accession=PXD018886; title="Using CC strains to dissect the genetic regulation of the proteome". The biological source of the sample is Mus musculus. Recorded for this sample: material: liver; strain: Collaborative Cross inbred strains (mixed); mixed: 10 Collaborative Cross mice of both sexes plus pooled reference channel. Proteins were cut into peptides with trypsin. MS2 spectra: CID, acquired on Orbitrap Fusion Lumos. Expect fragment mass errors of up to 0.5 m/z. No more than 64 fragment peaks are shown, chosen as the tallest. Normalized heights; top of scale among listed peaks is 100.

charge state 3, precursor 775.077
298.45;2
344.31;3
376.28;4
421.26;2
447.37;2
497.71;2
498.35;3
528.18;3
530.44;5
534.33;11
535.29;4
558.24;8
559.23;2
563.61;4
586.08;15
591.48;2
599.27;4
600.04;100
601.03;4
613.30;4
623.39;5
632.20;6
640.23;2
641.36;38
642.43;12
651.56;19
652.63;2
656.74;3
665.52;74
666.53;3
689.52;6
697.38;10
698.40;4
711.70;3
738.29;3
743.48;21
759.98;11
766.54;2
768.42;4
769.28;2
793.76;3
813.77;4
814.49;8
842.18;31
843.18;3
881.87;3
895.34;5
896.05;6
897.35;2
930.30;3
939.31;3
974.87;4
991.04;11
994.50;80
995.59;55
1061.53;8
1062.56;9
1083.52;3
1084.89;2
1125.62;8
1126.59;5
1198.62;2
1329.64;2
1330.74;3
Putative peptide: [TMT6plex]-NPSLPPPEHMPEAYSAK[TMT6plex]
Probability correct: 99%
Monoisotopic mass: 2322.2084 Da; Matched intensity: 70%; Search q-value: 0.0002; Source protein: Dihydropyrimidine dehydrogenase [NADP(+)] (Dpyd, Q8CHR6); Location: 173-189; Species: Mus musculus; Order not fixed by the main ion series: P2-S3, P6-E8, P11-E12
Labelled peaks:
344.31 → b1
376.28 → y1
447.37 → y2
528.18 → b3
534.33 → y3
535.29 → y3 isotope
600.04 → b9^2
641.36 → b4
642.43 → b4 isotope
665.52 → b10^2
697.38 → y4
698.40 → y4 isotope
738.29 → b5
768.42 → y5
769.28 → y5 isotope
842.18 → y13^2
895.34 → b14^2
994.50 → y7
995.59 → y7 isotope
1061.53 → b8
1125.62 → y8
1126.59 → y8 isotope
1198.62 → b9
1329.64 → b10